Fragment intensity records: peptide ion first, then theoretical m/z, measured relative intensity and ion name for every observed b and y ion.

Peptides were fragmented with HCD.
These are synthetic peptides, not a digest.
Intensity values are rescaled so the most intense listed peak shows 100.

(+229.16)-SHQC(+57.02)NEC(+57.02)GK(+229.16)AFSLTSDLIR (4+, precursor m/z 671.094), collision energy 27
291.664 / 50 "b3++", 371.679 / 50 "b4++", 428.700 / 50 "b5++", 454.261 / 100 "b2+", 493.222 / 100 "b6++",
544.266 / 50 "b10+++", 704.394 / 50 "y6+", 768.951 / 50 "y12++", 848.966 / 100 "y13++", 904.510 / 50 "y8+"

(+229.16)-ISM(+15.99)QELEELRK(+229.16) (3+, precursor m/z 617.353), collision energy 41
266.692 / 5 "y2++", 323.234 / 82 "y3++", 343.254 / 63 "b1+", 376.276 / 100 "y1+", 387.755 / 35 "y4++",
430.286 / 32 "b2+", 452.277 / 5 "y5++", 508.819 / 47 "y6++", 573.340 / 8 "y7++", 577.322 / 15 "b3+",
637.369 / 13 "y8++", 645.461 / 8 "y3+", 705.380 / 10 "b4+", 834.423 / 12 "b5+", 903.546 / 13 "y5+",
1016.630 / 8 "y6+", 1145.673 / 10 "y7+", 1474.777 / 18 "b10+"

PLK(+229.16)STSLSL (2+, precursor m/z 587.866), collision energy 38
132.102 / 17 "y1+", 211.144 / 18 "b2+", 219.134 / 59 "y2+", 328.221 / 53 "b4++", 378.744 / 14 "b5++",
422.260 / 31 "b6++", 478.803 / 8 "b7++", 520.298 / 16 "y5+", 522.319 / 27 "b8++", 568.402 / 100 "b3+",
655.434 / 39 "b4+", 756.482 / 19 "b5+", 843.514 / 30 "b6+", 956.598 / 16 "b7+", 964.588 / 26 "y7+",
1077.672 / 13 "y8+"

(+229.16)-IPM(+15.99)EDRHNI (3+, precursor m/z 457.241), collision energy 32
132.102 / 8 "y1+", 246.145 / 11 "y2+", 270.156 / 3 "y4++", 327.670 / 7 "y5++", 343.254 / 100 "b1+",
383.204 / 6 "y3+", 494.260 / 35 "b6++", 514.235 / 9 "y8++", 539.305 / 7 "y4+", 562.790 / 55 "b7++",
587.342 / 4 "b3+", 619.811 / 19 "b8++", 654.332 / 5 "y5+", 716.385 / 4 "b4+", 783.374 / 11 "y6+",
831.412 / 3 "b5+"

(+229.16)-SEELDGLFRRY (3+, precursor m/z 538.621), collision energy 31
182.081 / 2 "y1+", 338.182 / 2 "y2+", 406.232 / 100 "y6++", 446.245 / 7 "b2+", 463.746 / 2 "y7++",
520.288 / 9 "y8++", 575.287 / 27 "b3+", 584.809 / 4 "y9++", 638.840 / 2 "b9++", 649.330 / 2 "y10++",
688.371 / 8 "b4+", 803.398 / 66 "b5+", 811.457 / 3 "y6+", 860.420 / 10 "b6+", 973.504 / 2 "b7+"

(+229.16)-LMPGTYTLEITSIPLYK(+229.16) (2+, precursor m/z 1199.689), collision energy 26
343.254 / 23 "b1+", 376.276 / 18 "y1+", 474.295 / 50 "b2+", 539.339 / 12 "y2+", 571.348 / 1 "b3+",
628.369 / 2 "b4+", 729.417 / 7 "b5+", 749.476 / 100 "y4+", 862.560 / 7 "y5+", 892.480 / 7 "b6+",
949.592 / 8 "y6+", 963.045 / 7 "y15++", 993.528 / 7 "b7+", 1028.566 / 5 "y16++", 1050.640 / 16 "y7+",
1106.612 / 7 "b8+", 1163.724 / 9 "y8+", 1235.654 / 13 "b9+", 1292.766 / 7 "y9+", 1348.738 / 11 "b10+",
1405.850 / 4 "y10+", 1449.786 / 6 "b11+", 1506.898 / 4 "y11+", 1536.818 / 7 "b12+", 1649.902 / 11 "b13+",
1669.961 / 2 "y12+", 1925.083 / 10 "y15+"

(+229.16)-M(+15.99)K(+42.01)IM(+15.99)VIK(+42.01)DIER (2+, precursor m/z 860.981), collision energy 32
175.119 / 67 "y1+", 304.162 / 6 "y2+", 377.206 / 19 "b1+", 417.246 / 100 "y3+", 453.753 / 2 "b5++",
532.273 / 9 "y4+", 547.311 / 16 "b2+", 660.395 / 14 "b3+", 702.378 / 12 "y5+", 807.431 / 8 "b4+",
815.462 / 18 "y6+", 906.499 / 7 "b5+", 914.531 / 13 "y7+", 1019.583 / 4 "b6+", 1061.566 / 4 "y8+",
1174.650 / 6 "y9+", 1304.716 / 5 "b8+", 1344.755 / 4 "y10+"

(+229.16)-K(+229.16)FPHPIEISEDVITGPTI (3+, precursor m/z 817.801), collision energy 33
233.150 / 7 "y2+", 330.202 / 34 "y3+", 387.224 / 13 "y4+", 484.808 / 8 "b4++", 488.271 / 13 "y5+",
533.334 / 2 "b5++", 587.428 / 4 "b1+", 589.876 / 9 "b6++", 601.356 / 2 "y6+", 654.397 / 18 "b7++",
710.939 / 15 "b8++", 734.497 / 4 "b2+", 754.456 / 6 "b9++", 818.977 / 8 "b10++", 876.490 / 100 "b11++",
926.024 / 55 "b12++", 968.608 / 11 "b4+", 982.567 / 19 "b13++", 1033.090 / 4 "b14++", 1061.601 / 4 "b15++"

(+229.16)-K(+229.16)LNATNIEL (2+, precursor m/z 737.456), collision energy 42
132.102 / 4 "y1+", 261.145 / 1 "y2+", 443.300 / 34 "b4++", 493.824 / 61 "b5++", 550.845 / 100 "b6++",
587.428 / 14 "b1+", 607.387 / 6 "b7++", 671.908 / 2 "b8++", 700.512 / 4 "b2+", 814.555 / 9 "b3+",
885.592 / 5 "b4+", 986.640 / 3 "b5+", 1100.683 / 10 "b6+"

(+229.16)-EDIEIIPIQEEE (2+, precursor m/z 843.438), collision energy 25
148.060 / 5 "y1+", 277.103 / 2 "y2+", 406.146 / 3 "y3+", 474.240 / 1 "b2+", 534.204 / 9 "y4+",
587.324 / 2 "b3+", 716.366 / 5 "b4+", 744.341 / 65 "y6+", 857.425 / 6 "y7+", 942.535 / 100 "b6+",
1039.587 / 1 "b7+", 1152.671 / 9 "b8+", 1280.730 / 4 "b9+", 1409.773 / 2 "b10+"

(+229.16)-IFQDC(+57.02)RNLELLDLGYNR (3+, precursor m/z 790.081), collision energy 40
175.119 / 33 "y1+", 289.162 / 5 "y2+", 343.254 / 34 "b1+", 452.225 / 3 "y3+", 490.323 / 18 "b2+",
509.247 / 12 "y4+", 525.274 / 5 "b6++", 582.295 / 5 "b7++", 618.381 / 16 "b3+", 622.331 / 100 "y5+",
638.837 / 3 "b8++", 703.358 / 23 "b9++", 733.408 / 56 "b4+", 737.358 / 17 "y6+", 759.900 / 12 "b10++",
816.443 / 4 "b11++", 818.417 / 34 "y13++", 850.442 / 15 "y7+", 873.956 / 34 "b12++", 893.439 / 7 "b5+",
930.498 / 2 "b13++", 939.960 / 1 "y15++", 959.009 / 6 "b14++", 963.526 / 19 "y8+", 1013.494 / 4 "y16++",
1049.540 / 1 "b6+", 1092.568 / 13 "y9+", 1097.562 / 4 "b16++", 1205.652 / 9 "y10+", 1319.695 / 10 "y11+",
1405.710 / 5 "b9+", 1518.794 / 3 "b10+"

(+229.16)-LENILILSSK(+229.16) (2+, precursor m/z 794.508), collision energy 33
343.254 / 44 "b1+", 376.276 / 22 "y1+", 463.308 / 35 "y2+", 472.297 / 49 "b2+", 550.340 / 73 "y3+",
586.340 / 53 "b3+", 663.424 / 92 "y4+", 699.424 / 83 "b4+", 776.508 / 72 "y5+", 812.508 / 100 "b5+",
889.592 / 78 "y6+", 925.592 / 80 "b6+", 1002.676 / 15 "y7+", 1038.676 / 48 "b7+", 1116.719 / 31 "y8+",
1125.708 / 18 "b8+", 1212.740 / 4 "b9+", 1245.762 / 30 "y9+"